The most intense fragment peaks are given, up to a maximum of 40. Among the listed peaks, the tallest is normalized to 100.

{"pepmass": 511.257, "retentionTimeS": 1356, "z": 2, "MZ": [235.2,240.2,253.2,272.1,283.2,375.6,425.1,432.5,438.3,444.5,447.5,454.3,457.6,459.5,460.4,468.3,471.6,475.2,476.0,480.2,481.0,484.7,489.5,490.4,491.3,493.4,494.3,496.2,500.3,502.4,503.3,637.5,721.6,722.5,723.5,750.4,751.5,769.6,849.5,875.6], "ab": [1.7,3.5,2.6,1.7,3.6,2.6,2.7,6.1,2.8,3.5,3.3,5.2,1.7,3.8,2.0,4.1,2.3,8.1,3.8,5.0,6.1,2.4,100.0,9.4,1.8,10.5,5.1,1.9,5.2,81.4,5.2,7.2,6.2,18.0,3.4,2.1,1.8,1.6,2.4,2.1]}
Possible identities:
  [+43.0058]-DIIHSHEK 55%
Assignments:
* 502.4 = precursor-H2O^2+
* 637.5 = y5
* 432.5 = y7^2+
* 500.3 = y4
* 750.4 = y6
* 875.6 = b7
* 272.1 = b2

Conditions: Source organism: Bacillus subtilis subsp. subtilis str. 168. Sample details: strain: 168 trp+; material: cells; extract: Lys-C digest; method: LTQ Orbitrap Elite, CID. For these spectra the fragmentation method was CID. Fragment m/z values are accurate only to about 0.5.